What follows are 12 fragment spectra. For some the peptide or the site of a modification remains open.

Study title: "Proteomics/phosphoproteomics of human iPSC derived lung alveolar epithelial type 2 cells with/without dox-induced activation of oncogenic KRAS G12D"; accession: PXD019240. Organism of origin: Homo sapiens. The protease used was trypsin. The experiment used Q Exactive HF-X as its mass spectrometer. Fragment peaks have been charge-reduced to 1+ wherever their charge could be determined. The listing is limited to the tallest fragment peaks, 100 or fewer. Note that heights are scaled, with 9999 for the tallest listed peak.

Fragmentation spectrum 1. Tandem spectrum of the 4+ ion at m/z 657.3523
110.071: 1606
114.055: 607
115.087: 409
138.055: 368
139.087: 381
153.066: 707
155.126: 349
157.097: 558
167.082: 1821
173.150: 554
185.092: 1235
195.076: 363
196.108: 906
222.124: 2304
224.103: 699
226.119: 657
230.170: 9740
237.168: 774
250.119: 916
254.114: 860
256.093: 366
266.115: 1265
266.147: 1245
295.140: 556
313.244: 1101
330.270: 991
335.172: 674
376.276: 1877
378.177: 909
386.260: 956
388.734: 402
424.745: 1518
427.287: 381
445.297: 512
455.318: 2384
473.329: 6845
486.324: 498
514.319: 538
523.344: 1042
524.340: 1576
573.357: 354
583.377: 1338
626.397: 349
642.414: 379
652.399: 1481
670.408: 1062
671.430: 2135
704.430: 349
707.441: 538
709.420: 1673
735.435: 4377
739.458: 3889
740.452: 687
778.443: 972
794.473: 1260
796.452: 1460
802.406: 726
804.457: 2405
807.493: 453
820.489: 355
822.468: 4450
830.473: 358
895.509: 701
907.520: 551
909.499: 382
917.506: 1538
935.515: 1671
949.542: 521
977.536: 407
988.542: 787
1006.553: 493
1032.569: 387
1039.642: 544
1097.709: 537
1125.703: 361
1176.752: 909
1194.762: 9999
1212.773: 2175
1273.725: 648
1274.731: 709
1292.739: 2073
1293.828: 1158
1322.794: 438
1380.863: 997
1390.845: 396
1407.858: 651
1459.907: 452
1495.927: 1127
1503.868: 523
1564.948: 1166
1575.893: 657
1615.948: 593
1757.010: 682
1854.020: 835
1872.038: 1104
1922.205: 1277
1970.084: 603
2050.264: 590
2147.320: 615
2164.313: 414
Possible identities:
#1 [Acetyl]-ATS[Phospho]PQK[TMT6plex]SPSVPK[TMT6plex]S[Phospho]PTPK[TMT6plex]	80%
#2 [Acetyl]-ATSPQK[TMT6plex]S[Phospho]PSVPK[TMT6plex]S[Phospho]PTPK[TMT6plex]	10%
#3 [Acetyl]-AT[Phospho]SPQK[TMT6plex]SPSVPK[TMT6plex]S[Phospho]PTPK[TMT6plex]	10%
Ions assigned (first sequence):
- y1, 376.28
- y2, 473.33
- y2^2, 237.17
- y4, 671.43
- y7, 1292.74
- y10, 1575.89
- b1, 114.06
- y2-18, 455.32
- y5-98, 740.45
- y6-98, 1097.71
- y7-98, 1194.76
- y7-18, 1274.73
- y8-98, 1293.83
- y9-98, 1380.86
- y10-98^2, 739.46
- y11-98, 1564.95
- y12-98, 1922.21
- y13-98, 2050.26
- y14-98, 2147.32
- internal QK[TMT6plex]S, 573.36
- internal PQK[TMT6plex], 583.38
- internal PQK[TMT6plex]S, 670.41
- cleaved tag, 230.17

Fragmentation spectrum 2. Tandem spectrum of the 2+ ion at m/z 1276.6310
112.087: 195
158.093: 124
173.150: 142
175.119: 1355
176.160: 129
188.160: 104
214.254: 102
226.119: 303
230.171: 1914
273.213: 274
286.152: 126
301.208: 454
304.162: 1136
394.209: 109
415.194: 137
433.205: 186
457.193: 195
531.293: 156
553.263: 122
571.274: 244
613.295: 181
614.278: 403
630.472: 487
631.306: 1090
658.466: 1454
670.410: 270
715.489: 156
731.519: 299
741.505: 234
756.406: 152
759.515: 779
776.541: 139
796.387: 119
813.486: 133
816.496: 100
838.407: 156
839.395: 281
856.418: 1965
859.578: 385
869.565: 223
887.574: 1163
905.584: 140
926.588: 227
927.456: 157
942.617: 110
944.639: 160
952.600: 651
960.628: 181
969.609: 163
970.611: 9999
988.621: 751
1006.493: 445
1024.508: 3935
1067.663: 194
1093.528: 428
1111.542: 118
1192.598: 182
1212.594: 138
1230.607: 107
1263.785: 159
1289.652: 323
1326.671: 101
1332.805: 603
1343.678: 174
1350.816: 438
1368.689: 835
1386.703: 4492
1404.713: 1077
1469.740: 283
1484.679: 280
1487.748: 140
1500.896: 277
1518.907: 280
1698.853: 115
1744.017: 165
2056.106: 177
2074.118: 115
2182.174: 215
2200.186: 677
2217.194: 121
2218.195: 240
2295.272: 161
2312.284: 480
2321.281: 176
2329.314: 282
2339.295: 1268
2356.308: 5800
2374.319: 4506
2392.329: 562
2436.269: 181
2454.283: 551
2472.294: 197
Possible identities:
#1 [TMT6plex]-AK[TMT6plex]TQT[Phospho]PPVS[Phospho]PAPQPTEER	99%
Ions assigned:
- y1, 175.12
- y2, 304.16
- y3, 433.21
- y5, 631.31
- y7, 856.42
- y8, 927.46
- y9, 1024.51
- y13, 1484.68
- b1, 301.21
- b2, 658.47
- b3, 759.52
- b4, 887.57
- y1-17, 158.09
- y2-18, 286.15
- y3-18, 415.19
- y5-18, 613.30
- y5-17, 614.28
- y7-18, 838.41
- y7-17, 839.40
- y9-18, 1006.49
- y10-98, 1093.53
- y11-98, 1192.60
- y12-98, 1289.65
- y13-98, 1386.70
- b3-18, 741.51
- b4-18, 869.57
- b5-98, 970.61
- b6-98, 1067.66
- b8-98, 1263.79
- a1, 273.21
- a2, 630.47
- a3, 731.52
- a4, 859.58
- internal PQ, 226.12
- internal PAPQ, 394.21
- internal PTEE, 457.19
- internal PQPTE, 553.26
- immonium R-17, 112.09
- cleaved tag, 230.17

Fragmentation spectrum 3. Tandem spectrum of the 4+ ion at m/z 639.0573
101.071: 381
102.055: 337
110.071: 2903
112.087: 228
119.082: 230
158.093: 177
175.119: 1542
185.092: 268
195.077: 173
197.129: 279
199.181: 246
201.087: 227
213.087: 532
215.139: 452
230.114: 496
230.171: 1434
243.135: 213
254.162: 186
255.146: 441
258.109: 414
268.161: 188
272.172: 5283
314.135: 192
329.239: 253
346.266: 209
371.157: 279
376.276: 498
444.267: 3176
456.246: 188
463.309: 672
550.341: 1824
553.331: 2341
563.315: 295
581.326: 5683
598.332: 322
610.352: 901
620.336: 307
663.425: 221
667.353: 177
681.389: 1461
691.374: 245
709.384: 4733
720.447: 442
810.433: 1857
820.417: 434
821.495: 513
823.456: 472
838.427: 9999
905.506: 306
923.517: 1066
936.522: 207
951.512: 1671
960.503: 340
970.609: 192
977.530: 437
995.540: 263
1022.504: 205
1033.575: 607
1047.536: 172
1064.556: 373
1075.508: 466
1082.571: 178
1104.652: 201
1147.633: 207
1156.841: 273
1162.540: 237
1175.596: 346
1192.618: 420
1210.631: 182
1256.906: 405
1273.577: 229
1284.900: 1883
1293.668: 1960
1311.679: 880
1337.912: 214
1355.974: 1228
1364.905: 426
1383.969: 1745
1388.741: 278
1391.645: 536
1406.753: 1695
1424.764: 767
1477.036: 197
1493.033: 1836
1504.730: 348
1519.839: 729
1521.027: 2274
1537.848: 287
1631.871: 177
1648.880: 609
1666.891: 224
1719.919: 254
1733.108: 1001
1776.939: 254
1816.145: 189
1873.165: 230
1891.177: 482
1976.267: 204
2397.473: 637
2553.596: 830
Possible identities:
#1 [TMT6plex]-VDHGAEIIT[Phospho]QSPGRSSVAS[Phospho]PR	85%
#2 [TMT6plex]-VDHGAEIITQS[Phospho]PGRSSVAS[Phospho]PR	10%
Ions assigned (first sequence):
- y1, 175.12
- y2, 272.17
- b1, 329.24
- b2, 444.27
- b3, 581.33
- b5, 709.38
- b6, 838.43
- b7, 951.51
- b17^2, 1022.50
- y1-17, 158.09
- y2-18, 254.16
- y2-17, 255.15
- y6-98, 598.33
- y10-98, 995.54
- y10-18, 1075.51
- y11-98, 1082.57
- y11-18, 1162.54
- y12-98, 1210.63
- y13-98, 1391.65
- y14-98, 1504.73
- b3-18, 563.32
- b4-18, 620.34
- b5-18, 691.37
- b6-18, 820.42
- b9-98, 1147.63
- a3, 553.33
- a5, 681.39
- a6, 810.43
- a7, 923.52
- internal SP, 185.09
- internal AE, 201.09
- internal EI-28, 215.14
- internal EI, 243.14
- internal GAE, 258.11
- immonium Q, 101.07
- immonium E, 102.06
- immonium H, 110.07
- immonium R-17, 112.09
- cleaved tag, 230.17

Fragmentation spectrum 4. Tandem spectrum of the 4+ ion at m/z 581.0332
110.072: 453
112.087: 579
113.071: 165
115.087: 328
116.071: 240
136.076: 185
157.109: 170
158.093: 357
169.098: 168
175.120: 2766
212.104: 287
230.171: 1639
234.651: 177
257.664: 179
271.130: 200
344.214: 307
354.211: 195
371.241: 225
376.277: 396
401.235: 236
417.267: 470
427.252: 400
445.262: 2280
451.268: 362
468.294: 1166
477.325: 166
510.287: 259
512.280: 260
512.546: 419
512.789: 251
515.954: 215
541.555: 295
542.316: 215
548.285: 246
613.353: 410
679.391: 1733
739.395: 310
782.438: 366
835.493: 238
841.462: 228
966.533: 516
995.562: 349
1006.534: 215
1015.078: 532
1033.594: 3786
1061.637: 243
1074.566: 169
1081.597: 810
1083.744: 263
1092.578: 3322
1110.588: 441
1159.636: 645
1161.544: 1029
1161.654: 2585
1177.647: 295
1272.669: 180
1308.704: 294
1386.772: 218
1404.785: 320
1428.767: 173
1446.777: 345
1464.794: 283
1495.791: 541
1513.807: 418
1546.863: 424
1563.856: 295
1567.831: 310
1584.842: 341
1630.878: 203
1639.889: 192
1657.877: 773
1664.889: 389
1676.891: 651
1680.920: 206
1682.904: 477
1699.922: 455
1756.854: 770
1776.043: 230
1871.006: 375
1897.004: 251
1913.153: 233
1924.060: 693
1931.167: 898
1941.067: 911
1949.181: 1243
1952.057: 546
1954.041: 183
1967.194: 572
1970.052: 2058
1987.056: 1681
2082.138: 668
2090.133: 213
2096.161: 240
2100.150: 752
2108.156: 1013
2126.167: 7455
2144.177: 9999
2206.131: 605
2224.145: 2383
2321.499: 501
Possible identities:
#1 [TMT6plex]-GGTPAGS[Phospho]ARGS[Phospho]PTRPNPPVR	95%
Ions assigned:
- y1, 175.12
- y3, 371.24
- y4, 468.29
- y4^2, 234.65
- y6, 679.39
- y7, 835.49
- y9, 1033.59
- b2, 344.21
- b3, 445.26
- b4, 542.32
- b5, 613.35
- y1-18, 157.11
- y1-17, 158.09
- y3-17, 354.21
- y4-17, 451.27
- y11-98, 1159.64
- y13-98, 1386.77
- b3-18, 427.25
- b7-98, 739.40
- b9-98, 966.53
- b10-98^2, 512.28
- a3, 417.27
- immonium R-17, 112.09
- cleaved tag, 230.17

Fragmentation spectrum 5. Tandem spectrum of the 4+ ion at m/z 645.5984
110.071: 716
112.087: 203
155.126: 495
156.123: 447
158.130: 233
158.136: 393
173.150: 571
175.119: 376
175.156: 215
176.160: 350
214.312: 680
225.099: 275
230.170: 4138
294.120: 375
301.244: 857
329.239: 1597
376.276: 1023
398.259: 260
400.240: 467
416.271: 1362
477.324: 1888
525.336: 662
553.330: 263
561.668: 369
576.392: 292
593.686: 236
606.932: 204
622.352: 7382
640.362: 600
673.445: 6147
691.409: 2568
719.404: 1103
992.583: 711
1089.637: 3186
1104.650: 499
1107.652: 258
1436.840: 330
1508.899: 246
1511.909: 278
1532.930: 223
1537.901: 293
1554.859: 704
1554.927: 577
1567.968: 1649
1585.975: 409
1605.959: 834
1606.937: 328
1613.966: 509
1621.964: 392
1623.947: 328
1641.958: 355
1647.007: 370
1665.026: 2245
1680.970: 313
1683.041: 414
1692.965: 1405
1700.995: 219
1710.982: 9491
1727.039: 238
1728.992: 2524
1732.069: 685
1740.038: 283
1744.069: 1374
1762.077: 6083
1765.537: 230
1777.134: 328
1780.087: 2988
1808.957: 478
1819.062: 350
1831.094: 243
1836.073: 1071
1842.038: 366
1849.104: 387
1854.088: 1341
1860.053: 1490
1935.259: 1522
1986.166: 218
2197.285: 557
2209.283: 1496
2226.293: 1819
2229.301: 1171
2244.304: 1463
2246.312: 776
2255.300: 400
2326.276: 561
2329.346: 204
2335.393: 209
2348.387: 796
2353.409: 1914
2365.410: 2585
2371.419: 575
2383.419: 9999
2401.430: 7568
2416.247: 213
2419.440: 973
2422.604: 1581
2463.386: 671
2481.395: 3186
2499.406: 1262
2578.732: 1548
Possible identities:
#1 [TMT6plex]-VSHS[Phospho]PPPK[TMT6plex]QRSS[Phospho]PVTK[TMT6plex]	85%
#2 [TMT6plex]-VSHS[Phospho]PPPK[TMT6plex]QRS[Phospho]SPVTK[TMT6plex]	10%
Ions assigned (first sequence):
- y1, 376.28
- y2, 477.32
- y3, 576.39
- y4, 673.45
- y12, 1860.05
- b1, 329.24
- b2, 416.27
- b3, 553.33
- y10-98, 1567.97
- y11-98, 1665.03
- y12-98, 1762.08
- y12-18, 1842.04
- b2-18, 398.26
- b4-98, 622.35
- b5-98, 719.40
- b10-98, 1554.93
- b11-98, 1641.96
- b12-98, 1808.96
- a1, 301.24
- a3, 525.34
- immonium H, 110.07
- immonium R-17, 112.09
- cleaved tag, 230.17

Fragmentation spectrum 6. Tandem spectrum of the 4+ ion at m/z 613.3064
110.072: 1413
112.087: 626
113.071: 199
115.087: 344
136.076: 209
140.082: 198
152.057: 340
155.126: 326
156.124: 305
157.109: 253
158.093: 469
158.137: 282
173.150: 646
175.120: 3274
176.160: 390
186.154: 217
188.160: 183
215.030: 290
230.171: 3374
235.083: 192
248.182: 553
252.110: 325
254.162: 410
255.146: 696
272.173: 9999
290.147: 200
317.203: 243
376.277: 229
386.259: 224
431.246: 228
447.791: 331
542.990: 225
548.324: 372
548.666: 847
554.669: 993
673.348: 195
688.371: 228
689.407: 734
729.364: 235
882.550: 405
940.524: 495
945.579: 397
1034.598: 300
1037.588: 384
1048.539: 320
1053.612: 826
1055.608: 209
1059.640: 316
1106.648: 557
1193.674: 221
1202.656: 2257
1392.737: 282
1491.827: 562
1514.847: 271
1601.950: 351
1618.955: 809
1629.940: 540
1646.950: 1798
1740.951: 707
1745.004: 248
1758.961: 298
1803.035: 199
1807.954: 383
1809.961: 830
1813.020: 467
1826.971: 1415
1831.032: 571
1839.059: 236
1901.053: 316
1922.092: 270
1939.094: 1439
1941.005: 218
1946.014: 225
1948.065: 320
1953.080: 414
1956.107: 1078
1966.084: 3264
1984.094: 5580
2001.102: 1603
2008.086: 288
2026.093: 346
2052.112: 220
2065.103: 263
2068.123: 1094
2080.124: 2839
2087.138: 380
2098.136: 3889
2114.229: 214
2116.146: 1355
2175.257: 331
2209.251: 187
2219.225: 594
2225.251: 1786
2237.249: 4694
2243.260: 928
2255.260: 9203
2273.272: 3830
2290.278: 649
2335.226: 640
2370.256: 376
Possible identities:
#1 [TMT6plex]-SNQNGK[TMT6plex]DSK[TMT6plex]PS[Phospho]ST[Phospho]PR	45%
#2 [TMT6plex]-SNQNGK[TMT6plex]DSK[TMT6plex]PSS[Phospho]T[Phospho]PR	40%
#3 [TMT6plex]-SNQNGK[TMT6plex]DSK[TMT6plex]PS[Phospho]S[Phospho]TPR	5%
Ions assigned (first sequence):
- y1, 175.12
- y2, 272.17
- b1, 317.20
- b2, 431.25
- b4, 673.35
- b7, 1202.66
- b9, 1646.95
- y1-18, 157.11
- y1-17, 158.09
- y2-18, 254.16
- y2-17, 255.15
- b11-98, 1813.02
- a9, 1618.96
- immonium R-17, 112.09
- cleaved tag, 230.17

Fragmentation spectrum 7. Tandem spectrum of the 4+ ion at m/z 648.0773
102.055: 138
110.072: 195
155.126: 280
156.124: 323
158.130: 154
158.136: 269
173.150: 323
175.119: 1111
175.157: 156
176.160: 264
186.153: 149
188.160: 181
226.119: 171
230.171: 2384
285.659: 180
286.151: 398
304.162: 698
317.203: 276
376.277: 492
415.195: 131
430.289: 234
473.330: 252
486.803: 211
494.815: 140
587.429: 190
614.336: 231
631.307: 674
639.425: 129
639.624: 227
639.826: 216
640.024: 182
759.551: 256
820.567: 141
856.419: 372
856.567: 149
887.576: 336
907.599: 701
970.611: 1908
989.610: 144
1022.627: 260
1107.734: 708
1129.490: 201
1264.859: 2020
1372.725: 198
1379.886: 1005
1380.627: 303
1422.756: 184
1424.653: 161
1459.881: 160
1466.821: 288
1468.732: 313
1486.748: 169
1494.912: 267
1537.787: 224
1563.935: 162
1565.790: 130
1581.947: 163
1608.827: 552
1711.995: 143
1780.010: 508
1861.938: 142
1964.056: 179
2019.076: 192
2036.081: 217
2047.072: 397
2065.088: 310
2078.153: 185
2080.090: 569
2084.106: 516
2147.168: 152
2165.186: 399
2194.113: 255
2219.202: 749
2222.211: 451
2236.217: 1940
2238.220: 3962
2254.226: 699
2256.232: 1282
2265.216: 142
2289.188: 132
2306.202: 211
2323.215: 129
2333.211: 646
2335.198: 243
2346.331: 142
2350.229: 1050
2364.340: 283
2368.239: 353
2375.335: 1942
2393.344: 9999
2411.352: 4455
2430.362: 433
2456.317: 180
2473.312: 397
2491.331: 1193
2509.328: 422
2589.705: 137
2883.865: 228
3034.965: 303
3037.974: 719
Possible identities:
#1 [TMT6plex]-SLS[Phospho]DS[Phospho]ESDDSK[TMT6plex]SK[TMT6plex]K[TMT6plex]	60%
#2 [TMT6plex]-SLS[Phospho]DSES[Phospho]DDSK[TMT6plex]SK[TMT6plex]K[TMT6plex]	25%
Ions assigned (first sequence):
- y1, 376.28
- y3, 820.57
- y5, 1264.86
- y6, 1379.89
- y7, 1494.91
- y8, 1581.95
- b1, 317.20
- b2, 430.29
- y8-18, 1563.94
- y10-98, 1780.01
- b4-98, 614.34
- immonium E, 102.06
- cleaved tag, 230.17

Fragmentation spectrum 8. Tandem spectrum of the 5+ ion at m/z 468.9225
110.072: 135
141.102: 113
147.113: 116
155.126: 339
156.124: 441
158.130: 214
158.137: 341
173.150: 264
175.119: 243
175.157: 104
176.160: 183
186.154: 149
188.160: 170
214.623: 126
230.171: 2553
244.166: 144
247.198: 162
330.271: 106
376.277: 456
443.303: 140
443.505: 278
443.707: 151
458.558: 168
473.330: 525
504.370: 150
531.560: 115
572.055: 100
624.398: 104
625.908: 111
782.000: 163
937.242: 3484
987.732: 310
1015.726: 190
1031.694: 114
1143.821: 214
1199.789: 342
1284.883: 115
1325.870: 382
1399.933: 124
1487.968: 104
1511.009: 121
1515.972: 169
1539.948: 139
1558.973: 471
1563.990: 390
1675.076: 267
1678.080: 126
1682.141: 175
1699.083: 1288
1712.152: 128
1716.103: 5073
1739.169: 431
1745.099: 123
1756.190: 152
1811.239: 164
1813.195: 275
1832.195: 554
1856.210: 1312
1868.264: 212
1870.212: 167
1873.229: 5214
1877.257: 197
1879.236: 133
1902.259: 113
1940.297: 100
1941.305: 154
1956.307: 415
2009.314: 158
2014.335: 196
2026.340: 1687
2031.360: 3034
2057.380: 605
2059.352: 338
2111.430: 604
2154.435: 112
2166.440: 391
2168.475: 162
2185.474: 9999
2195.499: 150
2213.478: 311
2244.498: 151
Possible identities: none found

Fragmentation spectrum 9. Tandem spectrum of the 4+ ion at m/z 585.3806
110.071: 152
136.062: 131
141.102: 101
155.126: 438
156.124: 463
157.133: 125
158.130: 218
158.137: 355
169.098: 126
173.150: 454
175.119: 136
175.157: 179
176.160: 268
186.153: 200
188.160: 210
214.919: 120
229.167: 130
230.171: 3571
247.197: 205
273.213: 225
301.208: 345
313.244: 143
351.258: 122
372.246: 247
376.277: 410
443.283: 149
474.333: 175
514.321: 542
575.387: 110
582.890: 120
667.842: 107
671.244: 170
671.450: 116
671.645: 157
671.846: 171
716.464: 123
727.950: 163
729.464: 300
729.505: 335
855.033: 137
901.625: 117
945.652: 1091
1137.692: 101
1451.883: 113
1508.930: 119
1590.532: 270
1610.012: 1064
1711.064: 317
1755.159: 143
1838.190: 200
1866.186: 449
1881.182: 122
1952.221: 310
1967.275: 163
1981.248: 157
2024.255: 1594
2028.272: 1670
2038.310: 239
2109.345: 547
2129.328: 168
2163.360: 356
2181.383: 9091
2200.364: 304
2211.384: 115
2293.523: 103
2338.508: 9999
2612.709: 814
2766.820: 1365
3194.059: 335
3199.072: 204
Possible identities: unknown

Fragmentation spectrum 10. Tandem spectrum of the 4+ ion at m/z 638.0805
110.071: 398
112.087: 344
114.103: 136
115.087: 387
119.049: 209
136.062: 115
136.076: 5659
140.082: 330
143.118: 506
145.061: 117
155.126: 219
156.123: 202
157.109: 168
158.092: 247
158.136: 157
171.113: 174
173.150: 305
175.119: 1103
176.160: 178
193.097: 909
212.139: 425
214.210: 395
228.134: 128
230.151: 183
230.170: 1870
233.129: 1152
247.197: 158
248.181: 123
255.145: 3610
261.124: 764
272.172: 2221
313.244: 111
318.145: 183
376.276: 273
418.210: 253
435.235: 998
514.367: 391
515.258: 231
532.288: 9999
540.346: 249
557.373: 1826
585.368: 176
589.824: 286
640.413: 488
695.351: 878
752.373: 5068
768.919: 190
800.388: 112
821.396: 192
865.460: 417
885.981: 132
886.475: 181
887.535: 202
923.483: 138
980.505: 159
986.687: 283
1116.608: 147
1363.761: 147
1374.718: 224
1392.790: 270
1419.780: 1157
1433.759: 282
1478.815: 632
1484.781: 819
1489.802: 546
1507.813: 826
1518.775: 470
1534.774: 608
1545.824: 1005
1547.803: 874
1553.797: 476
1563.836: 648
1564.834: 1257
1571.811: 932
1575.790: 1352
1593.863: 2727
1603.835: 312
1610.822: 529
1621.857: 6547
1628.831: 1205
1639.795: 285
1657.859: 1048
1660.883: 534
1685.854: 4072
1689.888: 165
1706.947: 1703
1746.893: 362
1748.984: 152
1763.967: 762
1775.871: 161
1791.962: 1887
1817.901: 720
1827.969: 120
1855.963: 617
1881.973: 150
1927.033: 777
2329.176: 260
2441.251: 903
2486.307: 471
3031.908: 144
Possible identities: unidentified

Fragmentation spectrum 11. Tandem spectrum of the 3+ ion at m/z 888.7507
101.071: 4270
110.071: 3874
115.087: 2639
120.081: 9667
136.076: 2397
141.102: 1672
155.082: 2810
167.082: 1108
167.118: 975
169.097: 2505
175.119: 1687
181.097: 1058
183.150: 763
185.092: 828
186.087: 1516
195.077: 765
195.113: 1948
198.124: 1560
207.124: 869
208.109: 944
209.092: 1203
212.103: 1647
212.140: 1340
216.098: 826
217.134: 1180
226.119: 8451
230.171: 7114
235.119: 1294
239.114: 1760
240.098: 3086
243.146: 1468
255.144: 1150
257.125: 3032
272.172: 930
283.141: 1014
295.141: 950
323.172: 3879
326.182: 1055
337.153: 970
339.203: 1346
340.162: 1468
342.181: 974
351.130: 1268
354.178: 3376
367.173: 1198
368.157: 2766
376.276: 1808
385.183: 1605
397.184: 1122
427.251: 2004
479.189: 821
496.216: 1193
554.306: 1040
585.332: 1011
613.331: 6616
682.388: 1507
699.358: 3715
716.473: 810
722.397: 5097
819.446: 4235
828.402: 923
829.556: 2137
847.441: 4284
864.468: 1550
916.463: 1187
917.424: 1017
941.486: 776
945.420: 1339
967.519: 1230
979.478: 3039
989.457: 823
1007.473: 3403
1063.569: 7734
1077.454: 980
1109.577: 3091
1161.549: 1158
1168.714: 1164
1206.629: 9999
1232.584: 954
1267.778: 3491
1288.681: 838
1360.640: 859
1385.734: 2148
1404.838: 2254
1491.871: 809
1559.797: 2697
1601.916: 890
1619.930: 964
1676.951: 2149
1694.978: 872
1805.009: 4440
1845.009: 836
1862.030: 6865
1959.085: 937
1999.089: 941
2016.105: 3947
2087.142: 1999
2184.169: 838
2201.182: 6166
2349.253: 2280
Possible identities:
#1 [TMT6plex]-AGS[Phospho]WPHC[Carbamidomethyl]PGAQPPALEGPWSPR	99%
Ions assigned:
- y1, 175.12
- y2, 272.17
- y6, 699.36
- y7, 828.40
- y8, 941.49
- y10, 1109.58
- y11, 1206.63
- y15, 1559.80
- b6, 945.42
- y2-17, 255.14
- y3-17, 342.18
- b3-98, 427.25
- b4-98, 613.33
- b6-98, 847.44
- b7-98, 1007.47
- b9-98, 1161.55
- b10-98, 1232.58
- b11-98, 1360.64
- a6, 917.42
- internal PGA, 226.12
- internal GAQ, 257.13
- internal QPP, 323.17
- internal PGAQ, 354.18
- immonium Q, 101.07
- immonium H, 110.07
- cleaved tag, 230.17

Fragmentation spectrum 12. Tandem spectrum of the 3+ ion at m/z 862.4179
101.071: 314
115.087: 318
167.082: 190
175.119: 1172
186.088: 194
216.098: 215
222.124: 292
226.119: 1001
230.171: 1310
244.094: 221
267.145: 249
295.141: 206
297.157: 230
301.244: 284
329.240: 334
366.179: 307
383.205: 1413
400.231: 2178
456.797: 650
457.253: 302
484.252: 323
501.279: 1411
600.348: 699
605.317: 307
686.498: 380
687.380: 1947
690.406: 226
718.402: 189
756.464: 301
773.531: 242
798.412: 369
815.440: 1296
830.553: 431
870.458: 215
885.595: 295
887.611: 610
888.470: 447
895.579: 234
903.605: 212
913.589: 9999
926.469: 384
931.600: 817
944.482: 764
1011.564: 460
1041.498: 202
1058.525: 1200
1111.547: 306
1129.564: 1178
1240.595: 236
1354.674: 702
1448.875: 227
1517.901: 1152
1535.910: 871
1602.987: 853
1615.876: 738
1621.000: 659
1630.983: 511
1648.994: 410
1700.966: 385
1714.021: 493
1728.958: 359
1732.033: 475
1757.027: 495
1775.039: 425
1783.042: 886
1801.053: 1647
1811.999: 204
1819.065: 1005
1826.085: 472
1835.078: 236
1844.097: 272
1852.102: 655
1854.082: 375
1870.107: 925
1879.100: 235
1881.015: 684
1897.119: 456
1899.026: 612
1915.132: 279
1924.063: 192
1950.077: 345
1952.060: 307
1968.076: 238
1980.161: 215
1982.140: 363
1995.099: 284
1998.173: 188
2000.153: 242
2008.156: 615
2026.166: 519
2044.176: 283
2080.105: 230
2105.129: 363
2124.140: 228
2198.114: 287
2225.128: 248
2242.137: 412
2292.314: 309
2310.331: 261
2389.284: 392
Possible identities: no confident match